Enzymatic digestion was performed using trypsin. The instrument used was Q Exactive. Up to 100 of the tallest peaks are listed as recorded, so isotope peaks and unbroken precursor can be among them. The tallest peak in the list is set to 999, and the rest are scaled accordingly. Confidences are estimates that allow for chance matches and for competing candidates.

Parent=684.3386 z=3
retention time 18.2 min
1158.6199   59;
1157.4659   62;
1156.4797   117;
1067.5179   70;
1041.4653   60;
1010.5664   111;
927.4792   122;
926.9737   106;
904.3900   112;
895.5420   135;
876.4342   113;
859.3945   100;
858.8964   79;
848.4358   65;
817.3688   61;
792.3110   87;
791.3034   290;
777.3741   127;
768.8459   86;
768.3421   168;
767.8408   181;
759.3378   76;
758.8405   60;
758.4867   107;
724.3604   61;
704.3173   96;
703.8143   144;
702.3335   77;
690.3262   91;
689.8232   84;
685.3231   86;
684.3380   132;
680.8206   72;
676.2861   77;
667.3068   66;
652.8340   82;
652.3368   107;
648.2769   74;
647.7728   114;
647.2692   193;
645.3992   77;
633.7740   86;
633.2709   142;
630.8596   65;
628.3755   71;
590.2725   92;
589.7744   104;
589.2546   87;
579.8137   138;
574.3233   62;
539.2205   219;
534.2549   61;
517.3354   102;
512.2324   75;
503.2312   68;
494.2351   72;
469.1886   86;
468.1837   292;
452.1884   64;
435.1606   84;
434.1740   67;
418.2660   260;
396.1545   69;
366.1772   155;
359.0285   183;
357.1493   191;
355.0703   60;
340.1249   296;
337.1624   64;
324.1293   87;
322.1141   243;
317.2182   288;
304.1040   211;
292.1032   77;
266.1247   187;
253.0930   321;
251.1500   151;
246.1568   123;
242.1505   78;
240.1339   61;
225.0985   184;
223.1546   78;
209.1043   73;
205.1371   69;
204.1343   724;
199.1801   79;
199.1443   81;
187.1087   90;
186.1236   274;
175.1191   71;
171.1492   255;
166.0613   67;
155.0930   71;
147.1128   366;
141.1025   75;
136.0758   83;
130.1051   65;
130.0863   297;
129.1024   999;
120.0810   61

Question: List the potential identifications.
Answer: DSHQAHDIHDHLQVTLGK
Reliability: confident, 99%

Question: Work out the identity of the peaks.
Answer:
129.1024	y(1)-H2O
130.0863	y(1)-NH3
130.1051	y(1)-H2O+i
147.1128	y(1)
186.1236	y(2)-H2O
187.1087	y(2)-NH3
204.1343	y(2)
205.1371	y(2)+i
209.1043	int. AH
223.1546	int. IH-CO
225.0985	int. SH
242.1505	int. LQ
251.1500	int. IH
253.0930	int. HD
266.1247	int. HQ
317.2182	y(3)
322.1141	b(3)-H2O
324.1293	int. AHD
337.1624	int. HQA
340.1249	b(3)
366.1772	int. HDI
396.1545	b(7)(2+)
418.2660	y(4)
452.1884	int. QAHD
468.1837	b(4)
469.1886	b(4)+i
494.2351	int. DHLQ
512.2324	b(9)-H2O(2+)
517.3354	y(5)
539.2205	b(5)
574.3233	y(10)(2+)
628.3755	y(6)-NH3
630.8596	y(11)(2+)
645.3992	y(6)
647.2692	b(11)(2+)
647.7728	b(11)(2+)+i
648.2769	b(11)(2+)+2i
676.2861	b(6)
684.3380	p(3+)
703.8143	b(12)(2+)
704.3173	b(12)(2+)+i
758.4867	y(7)
758.8405	b(13)-H2O(2+)
759.3378	b(13)-NH3(2+)
767.8408	b(13)(2+)
768.3421	b(13)(2+)+i
768.8459	b(13)(2+)+2i
791.3034	b(7)
792.3110	b(7)+i
817.3688	b(14)(2+)
858.8964	b(15)-H2O(2+)
859.3945	b(15)-NH3(2+)
895.5420	y(8)
904.3900	b(8)
1010.5664	y(9)
1041.4653	b(9)
1156.4797	b(10)

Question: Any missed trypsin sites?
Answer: No missed sites.